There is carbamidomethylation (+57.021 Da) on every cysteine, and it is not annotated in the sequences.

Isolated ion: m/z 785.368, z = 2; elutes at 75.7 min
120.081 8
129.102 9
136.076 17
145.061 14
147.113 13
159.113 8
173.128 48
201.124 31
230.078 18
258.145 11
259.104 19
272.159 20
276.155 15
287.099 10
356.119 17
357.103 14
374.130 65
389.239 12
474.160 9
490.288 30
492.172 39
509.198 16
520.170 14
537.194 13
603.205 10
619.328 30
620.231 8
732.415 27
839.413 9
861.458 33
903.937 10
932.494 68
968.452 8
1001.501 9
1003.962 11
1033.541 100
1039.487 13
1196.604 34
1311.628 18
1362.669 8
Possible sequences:
* SGNDYTAEIETLEK (almost certain)
Modifications: none
Intensity explained: 72%
Bonds covered: 12 of 13
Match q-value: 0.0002
Neutral mass: 1568.721 Da
Peak identities: {"129.102": "y1-H2O", "136.076": "imm Y", "145.061": "b2", "147.113": "y1", "230.078": "int. ND", "258.145": "y2-H2O", "259.104": "b3", "276.155": "y2", "287.099": "int. GND", "356.119": "b4-H2O", "357.103": "b4-NH3", "374.130": "b4", "389.239": "y3", "490.288": "y4", "509.198": "a5", "520.170": "b5-NH3", "537.194": "b5", "619.328": "y5", "620.231": "b6-H2O", "732.415": "y6", "861.458": "y7", "932.494": "y8", "1033.541": "y9", "1196.604": "y10", "1311.628": "y11"}

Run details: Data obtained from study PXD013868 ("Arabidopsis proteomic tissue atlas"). Sample species: Arabidopsis thaliana. The sample: strain: Columbia-0; genotype: wild type. Digestion protease: trypsin. MS instrument: Q Exactive HF | fragmentation: HCD.